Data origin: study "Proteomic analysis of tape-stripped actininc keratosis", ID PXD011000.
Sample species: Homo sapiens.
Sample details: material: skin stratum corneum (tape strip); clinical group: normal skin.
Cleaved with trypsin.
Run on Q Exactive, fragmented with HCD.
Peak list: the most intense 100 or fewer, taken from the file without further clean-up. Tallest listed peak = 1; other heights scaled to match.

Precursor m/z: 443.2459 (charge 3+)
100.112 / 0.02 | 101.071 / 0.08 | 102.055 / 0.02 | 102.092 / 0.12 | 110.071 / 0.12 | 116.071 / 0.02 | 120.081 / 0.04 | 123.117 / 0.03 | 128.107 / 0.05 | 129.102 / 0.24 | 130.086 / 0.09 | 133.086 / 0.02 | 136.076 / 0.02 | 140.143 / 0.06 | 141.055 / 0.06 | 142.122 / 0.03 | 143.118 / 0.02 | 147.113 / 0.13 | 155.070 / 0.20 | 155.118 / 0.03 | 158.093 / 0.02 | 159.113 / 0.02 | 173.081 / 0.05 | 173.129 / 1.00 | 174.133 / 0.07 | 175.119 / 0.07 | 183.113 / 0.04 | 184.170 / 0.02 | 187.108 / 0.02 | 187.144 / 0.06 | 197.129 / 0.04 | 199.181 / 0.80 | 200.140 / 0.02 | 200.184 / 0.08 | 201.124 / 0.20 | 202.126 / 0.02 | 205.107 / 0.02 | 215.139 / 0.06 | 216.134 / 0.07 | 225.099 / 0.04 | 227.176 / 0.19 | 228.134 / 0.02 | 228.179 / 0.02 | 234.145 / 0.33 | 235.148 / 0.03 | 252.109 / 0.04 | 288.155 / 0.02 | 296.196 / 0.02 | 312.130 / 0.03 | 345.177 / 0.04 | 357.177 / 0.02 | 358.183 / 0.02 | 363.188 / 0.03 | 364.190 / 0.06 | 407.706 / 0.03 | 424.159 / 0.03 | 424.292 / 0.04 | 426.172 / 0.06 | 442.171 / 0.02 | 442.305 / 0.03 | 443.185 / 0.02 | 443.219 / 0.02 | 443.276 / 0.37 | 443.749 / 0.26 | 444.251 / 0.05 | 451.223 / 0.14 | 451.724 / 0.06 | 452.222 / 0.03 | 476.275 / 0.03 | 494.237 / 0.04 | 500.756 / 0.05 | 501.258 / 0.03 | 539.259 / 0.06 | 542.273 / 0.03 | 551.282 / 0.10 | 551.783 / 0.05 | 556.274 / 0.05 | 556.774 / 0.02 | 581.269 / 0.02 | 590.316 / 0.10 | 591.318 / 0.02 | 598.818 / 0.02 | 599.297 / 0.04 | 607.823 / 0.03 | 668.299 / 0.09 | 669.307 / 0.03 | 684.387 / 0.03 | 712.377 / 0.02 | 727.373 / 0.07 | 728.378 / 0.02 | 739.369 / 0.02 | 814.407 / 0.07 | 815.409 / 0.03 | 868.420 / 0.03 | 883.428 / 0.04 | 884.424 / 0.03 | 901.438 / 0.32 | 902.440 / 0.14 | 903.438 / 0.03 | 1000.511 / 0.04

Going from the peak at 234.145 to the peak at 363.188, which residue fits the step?
Subtraction gives 129.043, which matches the residue mass of glutamate (E) (129.043).

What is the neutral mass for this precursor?
1326.716 Da. Working: subtract the proton mass 1.00728 from the m/z, then multiply by 3.

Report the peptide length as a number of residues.
A total of 12 residues.

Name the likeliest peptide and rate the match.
{"LLTVSSHNLESK": "99%"}

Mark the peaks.
imm E	102.055
imm H	110.071
y1-H2O	129.102
y1-NH3	130.086
y1	147.113
internal VS-CO	159.113
internal TV-CO	173.129
internal TV-CO 13C	174.133
internal TV-H2O	183.113
internal VS	187.108
internal LT-CO	187.144
internal LT-H2O	197.129
a2	199.181
internal NL-CO	200.140
a2 13C	200.184
internal TV	201.124
internal TV 13C	202.126
internal LT	215.139
y2-H2O	216.134
internal SH	225.099
b2	227.176
internal NL	228.134
b2 13C	228.179
y2	234.145
y2 13C	235.148
internal HN	252.109
internal TVS	288.155
internal SSH	312.130
y3-H2O	345.177
internal NLE	357.177
y3	363.188
y6++	364.190
y7++	407.706
internal SSHN	426.172
y8++	451.223
y8++ 13C	451.724
y8++ 13C2	452.222
y4	476.275
internal HNLE	494.237
y9++	500.756
y9++ 13C	501.258
y10-H2O++	542.273
y10++	551.282
y10++ 13C	551.783
y5	590.316
y5 13C	591.318
y11-H2O++	598.818
y11++	607.823
y6	727.373
y6 13C	728.378
y7	814.407
y7 13C	815.409
y8-H2O	883.428
y8-H2O 13C	884.424
y8	901.438
y8 13C	902.440
y8 13C2	903.438
y9	1000.511